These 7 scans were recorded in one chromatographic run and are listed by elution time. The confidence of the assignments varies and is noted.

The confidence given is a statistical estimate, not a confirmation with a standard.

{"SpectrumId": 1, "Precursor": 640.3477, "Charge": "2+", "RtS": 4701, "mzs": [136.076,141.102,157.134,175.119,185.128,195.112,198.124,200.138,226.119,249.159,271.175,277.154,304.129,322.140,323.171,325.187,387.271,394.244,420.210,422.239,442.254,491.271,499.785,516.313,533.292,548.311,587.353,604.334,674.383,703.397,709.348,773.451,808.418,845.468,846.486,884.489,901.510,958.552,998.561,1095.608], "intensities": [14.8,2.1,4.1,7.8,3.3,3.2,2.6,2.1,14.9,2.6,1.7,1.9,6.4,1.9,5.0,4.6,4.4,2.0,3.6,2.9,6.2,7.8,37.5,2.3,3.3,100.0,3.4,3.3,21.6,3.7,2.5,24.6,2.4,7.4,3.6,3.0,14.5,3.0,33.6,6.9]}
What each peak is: 420.210: y4 | 533.292: y5 | 604.334: y6 | 703.397: y7 | 845.468: y9 | 958.552: y10 | 322.140: b3 | 304.129: b3-H2O | 136.076: immonium Y
Best candidate: ASYLAAVALGSEK - fairly confident, 90%
Likely co-fragmented peptide: LAPPQVSAEVLR/2 at m/z 640.37, with 175.119: y1 | 185.128: b2 | 387.271: y3 | 516.313: y4 | 587.353: y5 | 674.383: y6 | 773.451: y7 | 901.510: y8 | 998.561: y9 | 1095.608: y10

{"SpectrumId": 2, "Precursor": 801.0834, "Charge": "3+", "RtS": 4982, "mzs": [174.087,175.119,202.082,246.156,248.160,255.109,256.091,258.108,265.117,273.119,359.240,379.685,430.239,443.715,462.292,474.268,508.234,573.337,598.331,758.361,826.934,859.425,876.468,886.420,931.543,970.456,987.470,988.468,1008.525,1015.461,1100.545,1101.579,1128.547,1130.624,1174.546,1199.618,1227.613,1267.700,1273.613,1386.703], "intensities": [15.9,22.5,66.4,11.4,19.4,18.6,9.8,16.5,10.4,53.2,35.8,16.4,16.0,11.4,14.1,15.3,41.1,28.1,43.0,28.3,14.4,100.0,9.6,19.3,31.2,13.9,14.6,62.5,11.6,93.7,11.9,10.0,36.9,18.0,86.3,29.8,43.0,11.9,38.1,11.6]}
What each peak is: 248.160: y2 | 462.292: y4 | 931.543: y9 | 1267.700: y12 | 826.934: y16++ | 876.468: y17++ | 1008.525: y19++ | 202.082: b2 | 273.119: b3 | 255.109: b3-H2O | 256.091: b3-NH3 | 988.468: b10-H2O | 174.087: a2 | 258.108: ADA internal
Best candidate: NSALTYVADAQHAQPTATVTLTK - fairly confident, 90%
Likely co-fragmented peptide: RVSSPAC[Carbamidomethyl]QEIVWEGNDVDLAR/3 at m/z 801.06, with 175.119: y1 | 246.156: y2 | 359.240: y3 | 430.239: b4 | 474.268: y4 | 573.337: y5 | 598.331: b6 | 758.361: b7 | 859.425: y8 | 886.420: b8 | 1015.461: b9 | 1128.547: b10 | 1174.546: y10 | 1227.613: b11 | 1273.613: y11 | 1386.703: y12

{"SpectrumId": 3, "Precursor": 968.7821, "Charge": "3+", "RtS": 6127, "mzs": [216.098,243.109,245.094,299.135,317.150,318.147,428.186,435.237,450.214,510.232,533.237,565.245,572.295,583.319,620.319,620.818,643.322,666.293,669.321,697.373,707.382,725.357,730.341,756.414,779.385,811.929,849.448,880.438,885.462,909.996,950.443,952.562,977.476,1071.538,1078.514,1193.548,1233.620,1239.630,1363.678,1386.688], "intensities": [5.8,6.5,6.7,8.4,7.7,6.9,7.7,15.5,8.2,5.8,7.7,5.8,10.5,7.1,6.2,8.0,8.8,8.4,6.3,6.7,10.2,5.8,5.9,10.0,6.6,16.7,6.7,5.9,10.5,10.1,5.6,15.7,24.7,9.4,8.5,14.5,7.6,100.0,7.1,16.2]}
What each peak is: 450.214: y4 | 565.245: y5 | 666.293: y6 | 779.385: y7 | 880.438: y8 | 977.476: y9 | 1078.514: y10 | 1193.548: y11 | 1363.678: y13 | 428.186: b4 | 510.232: b5-NH3
Best candidate: NANQVFDAMGHGAIDAVDTPTLTDSDTK - fairly confident, 90%
Likely co-fragmented peptide: FSTNTFPAWELAHPYR/2 at m/z 968.97, with 435.237: y3 | 572.295: y4 | 756.414: y6 | 1071.538: y8 | 1239.630: y10 | 1386.688: y11

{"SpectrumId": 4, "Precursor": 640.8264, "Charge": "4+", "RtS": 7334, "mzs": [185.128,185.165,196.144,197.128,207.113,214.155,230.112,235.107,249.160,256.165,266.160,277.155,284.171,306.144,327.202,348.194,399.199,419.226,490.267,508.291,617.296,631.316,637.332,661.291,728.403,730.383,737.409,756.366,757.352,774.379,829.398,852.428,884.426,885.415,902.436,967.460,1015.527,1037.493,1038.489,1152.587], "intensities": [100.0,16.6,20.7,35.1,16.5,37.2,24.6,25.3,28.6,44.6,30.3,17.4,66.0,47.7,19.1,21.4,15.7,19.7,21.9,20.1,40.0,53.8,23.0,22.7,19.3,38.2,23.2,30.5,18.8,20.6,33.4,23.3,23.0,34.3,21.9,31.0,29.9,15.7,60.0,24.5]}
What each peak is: 284.171: y2 | 399.199: y3 | 661.291: y5 | 774.379: y6 | 902.436: y7 | 1015.527: y8 | 1152.587: y9 | 829.398: y13++ | 185.128: b2 | 256.165: b3 | 327.202: b4 | 490.267: b5 | 266.160: y2-H2O | 756.366: y6-H2O | 757.352: y6-NH3 | 884.426: y7-H2O | 885.415: y7-NH3 | 207.113: AY-CO internal | 230.112: TQ internal | 235.107: AY internal | 249.160: YL-CO internal | 277.155: YL internal | 306.144: AAY internal | 348.194: AYL internal | 419.226: LAAY internal
Best candidate: ALAAYLATQFETQHIQIFDDHK - confident, 99%

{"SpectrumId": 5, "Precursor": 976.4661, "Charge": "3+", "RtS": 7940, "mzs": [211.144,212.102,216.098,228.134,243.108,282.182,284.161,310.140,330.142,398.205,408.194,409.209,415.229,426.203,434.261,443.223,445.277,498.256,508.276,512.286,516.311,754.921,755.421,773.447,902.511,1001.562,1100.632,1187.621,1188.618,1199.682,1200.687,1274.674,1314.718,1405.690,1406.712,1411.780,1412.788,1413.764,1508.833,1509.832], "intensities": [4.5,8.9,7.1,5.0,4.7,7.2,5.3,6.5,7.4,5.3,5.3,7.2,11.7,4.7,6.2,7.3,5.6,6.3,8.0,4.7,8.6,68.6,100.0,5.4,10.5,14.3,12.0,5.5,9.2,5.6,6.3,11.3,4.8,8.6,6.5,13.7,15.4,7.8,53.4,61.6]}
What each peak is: 434.261: y4 | 1187.621: y12 | 1405.690: y14 | 408.194: b3 | 516.311: y5-NH3 | 512.286: b5-CH4SO
Best candidate: FLM[Oxidation]APM[Oxidation]ALAGEEATGSMGNDSPLAVLSSK - tentative, 40%; FLM[Oxidation]APMALAGEEATGSM[Oxidation]GNDSPLAVLSSK - doubtful, 15%

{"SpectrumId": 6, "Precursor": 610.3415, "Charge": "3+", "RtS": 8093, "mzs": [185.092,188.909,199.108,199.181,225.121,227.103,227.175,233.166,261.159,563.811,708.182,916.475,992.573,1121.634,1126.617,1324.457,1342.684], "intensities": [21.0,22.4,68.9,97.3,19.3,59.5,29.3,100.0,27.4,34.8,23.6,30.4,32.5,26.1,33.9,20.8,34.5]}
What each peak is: 916.475: y7 | 1126.617: y9 | 563.811: y9++ | 1342.684: y11 | 227.175: b2 | 261.159: y4-H2O++ | 199.181: a2
Best candidate: ILFITDPLETFKTYK - fairly confident, 90%

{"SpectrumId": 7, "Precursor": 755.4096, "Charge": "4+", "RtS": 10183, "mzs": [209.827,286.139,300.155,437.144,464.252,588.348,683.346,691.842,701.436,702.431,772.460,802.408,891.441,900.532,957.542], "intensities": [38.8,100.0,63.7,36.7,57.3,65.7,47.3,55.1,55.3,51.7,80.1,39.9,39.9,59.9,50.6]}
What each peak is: 588.348: y5 | 701.436: y6 | 772.460: y7 | 900.532: y8 | 300.155: b3 | 286.139: DGL internal
Best candidate: DALLM[Oxidation]VLADGLGGHALGEVAAQQALQTLAR - tentative, 60%

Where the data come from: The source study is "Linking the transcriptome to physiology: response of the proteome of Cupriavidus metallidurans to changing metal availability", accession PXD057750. The sample under study is from Cupriavidus metallidurans CH34. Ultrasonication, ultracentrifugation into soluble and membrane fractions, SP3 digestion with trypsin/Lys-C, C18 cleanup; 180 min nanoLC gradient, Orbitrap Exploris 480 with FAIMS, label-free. The digestion used trypsin. Mass spectrometer Orbitrap Exploris 480, fragmentation HCD.